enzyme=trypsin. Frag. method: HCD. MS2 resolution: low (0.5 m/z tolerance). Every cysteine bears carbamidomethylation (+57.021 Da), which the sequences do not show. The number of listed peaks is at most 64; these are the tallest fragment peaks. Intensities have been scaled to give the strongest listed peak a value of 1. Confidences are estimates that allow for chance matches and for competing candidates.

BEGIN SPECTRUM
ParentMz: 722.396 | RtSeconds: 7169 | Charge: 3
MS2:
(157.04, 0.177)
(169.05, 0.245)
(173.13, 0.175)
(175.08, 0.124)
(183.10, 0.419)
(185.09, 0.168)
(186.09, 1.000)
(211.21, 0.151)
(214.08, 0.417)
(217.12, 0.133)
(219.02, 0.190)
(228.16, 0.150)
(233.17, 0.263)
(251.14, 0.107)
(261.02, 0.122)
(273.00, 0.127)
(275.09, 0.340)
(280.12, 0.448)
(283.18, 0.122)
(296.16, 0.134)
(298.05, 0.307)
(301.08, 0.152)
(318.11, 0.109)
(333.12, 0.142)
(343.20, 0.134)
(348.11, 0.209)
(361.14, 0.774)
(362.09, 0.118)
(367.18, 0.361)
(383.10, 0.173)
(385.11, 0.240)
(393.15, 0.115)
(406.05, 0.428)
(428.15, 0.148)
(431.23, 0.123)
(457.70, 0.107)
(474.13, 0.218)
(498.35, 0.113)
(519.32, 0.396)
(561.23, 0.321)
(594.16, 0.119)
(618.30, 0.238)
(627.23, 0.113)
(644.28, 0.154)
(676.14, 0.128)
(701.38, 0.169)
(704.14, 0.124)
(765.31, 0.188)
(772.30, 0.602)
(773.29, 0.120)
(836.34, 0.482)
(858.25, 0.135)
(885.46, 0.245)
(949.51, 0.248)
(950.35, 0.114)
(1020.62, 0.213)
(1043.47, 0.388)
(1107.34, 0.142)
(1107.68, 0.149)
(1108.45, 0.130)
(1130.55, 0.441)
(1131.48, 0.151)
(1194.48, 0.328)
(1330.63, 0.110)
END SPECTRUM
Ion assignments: 186.09 -> a2, 214.08 -> b2, 275.09 -> y3, 333.12 -> a3, 343.20 -> b3-H2O, 361.14 -> b3, 362.09 -> b3 M+1, 383.10 -> y7²⁺, 406.05 -> y4, 474.13 -> b4, 519.32 -> y5, 561.23 -> b5, 618.30 -> y6, 701.38 -> b14²⁺, 765.31 -> y7, 836.34 -> y8, 949.51 -> y9, 950.35 -> y9 M+1, 1020.62 -> y10, 1194.48 -> y12
ID: NVFISPLSISSALAM[Oxidation]VLMGAK
Estimated probability: 0.50
Also possible: NVFISPLSLSSALAM[Oxidation]VLMGAK 0.50